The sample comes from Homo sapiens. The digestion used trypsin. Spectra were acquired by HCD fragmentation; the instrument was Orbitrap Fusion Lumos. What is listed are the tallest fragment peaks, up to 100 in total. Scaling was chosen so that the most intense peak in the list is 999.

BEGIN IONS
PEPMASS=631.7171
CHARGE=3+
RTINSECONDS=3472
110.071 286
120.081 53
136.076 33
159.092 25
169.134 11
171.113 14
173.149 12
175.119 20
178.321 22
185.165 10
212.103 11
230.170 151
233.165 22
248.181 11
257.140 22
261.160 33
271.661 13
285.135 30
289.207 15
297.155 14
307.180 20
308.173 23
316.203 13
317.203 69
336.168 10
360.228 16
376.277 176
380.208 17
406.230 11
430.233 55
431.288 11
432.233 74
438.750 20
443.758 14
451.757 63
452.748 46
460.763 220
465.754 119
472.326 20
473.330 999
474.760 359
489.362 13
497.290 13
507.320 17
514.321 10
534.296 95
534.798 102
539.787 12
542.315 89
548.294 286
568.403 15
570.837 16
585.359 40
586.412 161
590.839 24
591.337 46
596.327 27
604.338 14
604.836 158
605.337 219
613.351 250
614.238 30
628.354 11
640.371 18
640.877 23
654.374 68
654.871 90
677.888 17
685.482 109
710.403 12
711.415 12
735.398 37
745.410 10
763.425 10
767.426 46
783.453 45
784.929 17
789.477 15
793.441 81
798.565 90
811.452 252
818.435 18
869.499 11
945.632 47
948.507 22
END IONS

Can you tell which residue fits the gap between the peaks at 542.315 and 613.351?
The two peaks differ by 71.036; this matches alanine (A), residue mass 71.037.

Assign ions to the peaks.
376.277 is y1, 473.330 is y2, 586.412 is y3, 685.482 is y4, 798.565 is y5, 945.632 is y6, 317.203 is b1, 542.315 is b3, 613.351 is b4, 710.403 is b5, 811.452 is b6, 948.507 is b7, 474.760 is b7^2+, 548.294 is b8^2+, 604.836 is b9^2+, 654.374 is b10^2+, 568.403 is y3-18, 596.327 is b4-17, 793.441 is b6-18, 465.754 is b7-18^2+, 289.207 is a1, 514.321 is a3, 585.359 is a4, 783.453 is a6, 233.165 is int FL-28, 257.140 is int HF-28, 261.160 is int FL, 285.135 is int HF, 297.155 is int PQA, 336.168 is int PTH, 360.228 is int FLV, 497.290 is int HFLV, 110.071 is Imm-H, 120.081 is Imm-F, 230.170 is tag ion, 605.337 is b9^2+ M+1, 654.871 is b10^2+ M+1

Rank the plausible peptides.
(+229.16)-SPQAPTHFLVIPK(+229.16)
Chance of being right: 99%

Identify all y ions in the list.
y1, y2, y3, y4, y5 and y6.

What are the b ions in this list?
b1, b3, b4, b5, b6, b7, b8, b9 and b10.

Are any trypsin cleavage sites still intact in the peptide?
No.

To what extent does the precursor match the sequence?
Error +0.3 ppm vs. calculated m/z 631.7169.